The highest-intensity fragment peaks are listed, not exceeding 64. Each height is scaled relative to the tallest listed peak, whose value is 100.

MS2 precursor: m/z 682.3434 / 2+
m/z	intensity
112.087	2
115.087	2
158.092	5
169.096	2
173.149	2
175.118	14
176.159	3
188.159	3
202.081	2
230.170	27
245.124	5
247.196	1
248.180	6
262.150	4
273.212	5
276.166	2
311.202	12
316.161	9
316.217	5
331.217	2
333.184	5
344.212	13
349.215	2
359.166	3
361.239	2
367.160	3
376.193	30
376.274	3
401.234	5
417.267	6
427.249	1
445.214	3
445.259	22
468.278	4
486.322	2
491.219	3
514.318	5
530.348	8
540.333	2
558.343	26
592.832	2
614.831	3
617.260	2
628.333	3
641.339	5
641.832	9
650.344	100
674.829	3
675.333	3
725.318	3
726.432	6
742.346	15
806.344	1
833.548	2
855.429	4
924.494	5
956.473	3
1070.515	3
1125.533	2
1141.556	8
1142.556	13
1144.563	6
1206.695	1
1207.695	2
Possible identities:
1. [TMT6plex]-NTLPAM[Oxidation]DNSR | 0.99
PTMs: a TMT 6/10/11-plex tag on the N-terminus and oxidation on M6 | Chemical formula: C52[13C]4H95N16[15N]O20S | Theoretical neutral mass: 1362.6765 Da | Precursor error: -3.1 ppm | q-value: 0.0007 | From protein: GRB2-associated-binding protein 2 (Gab2, Q9Z1S8) | Order not shown by the fragments: P4-A5
Peak labels: {"y1": 175.118, "y2": 262.150, "y3": 376.193, "y4": 491.219, "y7": 806.344, "b1": 344.212, "b2": 445.259, "b3": 558.343, "b5": 726.432, "y1-NH3": 158.092, "y2-NH3": 245.124, "y3-NH3": 359.166, "y7-CH4SO": 742.346, "y8-CH4SO": 855.429, "y9-CH4SO": 956.473, "b2-H2O": 427.249, "b3-H2O": 540.333, "b7-CH4SO": 924.494, "a1": 316.217, "a2": 417.267, "a3": 530.348, "prec-CH4SO 2+": 650.344, "imm R-NH3": 112.087, "cleaved tag": 230.170}

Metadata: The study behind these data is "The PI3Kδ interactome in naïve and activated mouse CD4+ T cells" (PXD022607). Organism(s): Mus musculus. The protease used was trypsin. Spectra were recorded on Q Exactive Plus using HCD fragmentation.